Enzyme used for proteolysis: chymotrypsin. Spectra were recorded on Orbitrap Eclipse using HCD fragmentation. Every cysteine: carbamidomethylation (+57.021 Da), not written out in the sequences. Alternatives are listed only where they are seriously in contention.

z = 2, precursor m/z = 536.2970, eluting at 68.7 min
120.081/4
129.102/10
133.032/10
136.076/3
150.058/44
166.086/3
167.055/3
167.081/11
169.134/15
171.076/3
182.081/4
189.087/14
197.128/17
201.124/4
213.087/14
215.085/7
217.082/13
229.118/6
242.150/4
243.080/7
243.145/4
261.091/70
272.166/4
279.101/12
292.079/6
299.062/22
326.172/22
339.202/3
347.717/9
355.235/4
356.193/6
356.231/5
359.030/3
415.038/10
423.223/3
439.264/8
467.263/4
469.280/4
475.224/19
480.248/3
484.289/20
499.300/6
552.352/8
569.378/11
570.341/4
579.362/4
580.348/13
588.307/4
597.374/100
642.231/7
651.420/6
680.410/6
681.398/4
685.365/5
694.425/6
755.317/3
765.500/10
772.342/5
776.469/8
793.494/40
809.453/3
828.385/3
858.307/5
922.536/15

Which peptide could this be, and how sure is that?
KNIGALPVEM - almost certain

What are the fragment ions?
y1+ = 150.058, PV-CO internal = 169.134, PV internal = 197.128, VE-CO internal = 201.124, VE internal = 229.118, IGA internal = 242.150, b2+ = 243.145, y2-H2O+ = 261.091, y2+ = 279.101, PVE internal = 326.172, b3-NH3+ = 339.202, b7++ = 347.717, IGAL internal = 355.235, NIGA internal = 356.193, b3+ = 356.231, b5-NH3+ = 467.263, y4+ = 475.224, b5+ = 484.289, a6+ = 569.378, b6-H2O+ = 579.362, b6-NH3+ = 580.348, y5+ = 588.307, b6+ = 597.374, b7+ = 694.425, a8+ = 765.500, b8-NH3+ = 776.469, b8+ = 793.494, b9+ = 922.536

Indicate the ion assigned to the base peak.
The peak at m/z 597.374 comes from b6+, that is, the first 6 residues (KNIGAL), charge 1+.